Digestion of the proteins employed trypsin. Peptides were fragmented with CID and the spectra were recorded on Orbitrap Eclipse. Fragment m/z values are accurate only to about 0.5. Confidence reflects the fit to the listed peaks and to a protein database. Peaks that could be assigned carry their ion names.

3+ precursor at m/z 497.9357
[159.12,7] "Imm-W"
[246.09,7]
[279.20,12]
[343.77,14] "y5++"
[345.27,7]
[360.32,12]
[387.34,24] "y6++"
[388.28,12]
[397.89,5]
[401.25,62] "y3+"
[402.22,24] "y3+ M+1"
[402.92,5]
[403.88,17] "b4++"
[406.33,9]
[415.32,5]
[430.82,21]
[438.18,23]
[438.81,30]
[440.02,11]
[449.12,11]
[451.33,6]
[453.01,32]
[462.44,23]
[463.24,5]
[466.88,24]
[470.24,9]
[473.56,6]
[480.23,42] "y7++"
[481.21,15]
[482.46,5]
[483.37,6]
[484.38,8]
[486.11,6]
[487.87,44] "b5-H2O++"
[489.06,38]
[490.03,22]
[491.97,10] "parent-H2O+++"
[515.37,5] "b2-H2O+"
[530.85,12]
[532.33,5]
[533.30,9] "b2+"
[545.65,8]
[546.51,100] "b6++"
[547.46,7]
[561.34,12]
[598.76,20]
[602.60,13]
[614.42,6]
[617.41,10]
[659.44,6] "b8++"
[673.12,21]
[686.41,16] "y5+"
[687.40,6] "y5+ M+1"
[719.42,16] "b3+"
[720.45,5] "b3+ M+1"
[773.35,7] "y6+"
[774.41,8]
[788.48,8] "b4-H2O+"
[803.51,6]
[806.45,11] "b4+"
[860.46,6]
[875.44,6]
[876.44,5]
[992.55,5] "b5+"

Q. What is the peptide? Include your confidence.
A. (tmtpro)-DIWSWVPER (99%)

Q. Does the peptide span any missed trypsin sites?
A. Missed cleavages: none.

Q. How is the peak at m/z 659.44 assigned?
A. The m/z 659.44 peak is b8++, meaning the first 8 residues (DIWSWVPE), charge 2+.